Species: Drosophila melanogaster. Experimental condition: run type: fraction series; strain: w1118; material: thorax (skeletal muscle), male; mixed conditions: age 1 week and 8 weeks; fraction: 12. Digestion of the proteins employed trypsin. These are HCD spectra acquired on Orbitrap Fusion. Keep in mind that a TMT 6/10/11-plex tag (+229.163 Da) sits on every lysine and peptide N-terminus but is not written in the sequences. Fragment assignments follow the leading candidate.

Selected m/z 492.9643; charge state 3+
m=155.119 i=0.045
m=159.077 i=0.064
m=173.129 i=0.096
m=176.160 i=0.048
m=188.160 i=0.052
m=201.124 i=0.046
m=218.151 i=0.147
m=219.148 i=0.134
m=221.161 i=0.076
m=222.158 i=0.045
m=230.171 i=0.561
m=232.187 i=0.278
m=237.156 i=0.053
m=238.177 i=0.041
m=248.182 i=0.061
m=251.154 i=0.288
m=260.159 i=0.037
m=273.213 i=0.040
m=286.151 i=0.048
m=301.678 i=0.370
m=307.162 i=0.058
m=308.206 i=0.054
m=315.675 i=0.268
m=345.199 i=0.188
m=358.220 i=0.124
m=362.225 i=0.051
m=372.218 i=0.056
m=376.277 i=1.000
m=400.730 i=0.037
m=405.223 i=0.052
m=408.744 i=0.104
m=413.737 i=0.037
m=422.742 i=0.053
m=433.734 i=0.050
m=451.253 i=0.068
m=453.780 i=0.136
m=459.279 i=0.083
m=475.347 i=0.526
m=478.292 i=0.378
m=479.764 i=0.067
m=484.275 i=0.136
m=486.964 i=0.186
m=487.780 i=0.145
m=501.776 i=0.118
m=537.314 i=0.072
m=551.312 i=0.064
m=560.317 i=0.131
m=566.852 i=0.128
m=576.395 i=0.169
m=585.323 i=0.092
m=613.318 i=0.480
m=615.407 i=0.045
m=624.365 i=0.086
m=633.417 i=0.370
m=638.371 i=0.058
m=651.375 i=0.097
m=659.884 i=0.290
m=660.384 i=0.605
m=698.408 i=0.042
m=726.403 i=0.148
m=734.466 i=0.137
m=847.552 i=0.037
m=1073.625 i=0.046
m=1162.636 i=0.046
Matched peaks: 376.277: y1 | 475.347: y2 | 238.177: y2^2+ | 576.395: y3 | 633.417: y4 | 734.466: y5 | 847.552: y6 | 566.852: y8^2+ | 345.199: b1 | 251.154: b2^2+ | 315.675: b3^2+ | 372.218: b4^2+ | 422.742: b5^2+ | 451.253: b6^2+ | 501.776: b7^2+ | 551.312: b8^2+ | 615.407: y4-18 | 308.206: y4-18^2+ | 484.275: b2-17 | 613.318: b3-17 | 307.162: b3-17^2+ | 726.403: b4-17 | 413.737: b5-18^2+ | 486.964: prec-18^3+ | 159.077: int. TG | 173.129: int. TV-28 | 201.124: int. TV | 286.151: int. RE | 230.171: intact tag
Top hit: DRELTGTVK (very strong, 99%)
Modifications: only the fixed ones
Formula: C58[13C]8H115N15[15N]2O20
Error: -0.2 ppm
Share of listed intensity explained: 57%
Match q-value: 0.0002
Source protein: Flotillin-2 (Flo2, O61492)
Residues: 292-300
Measured neutral mass: 1475.871 Da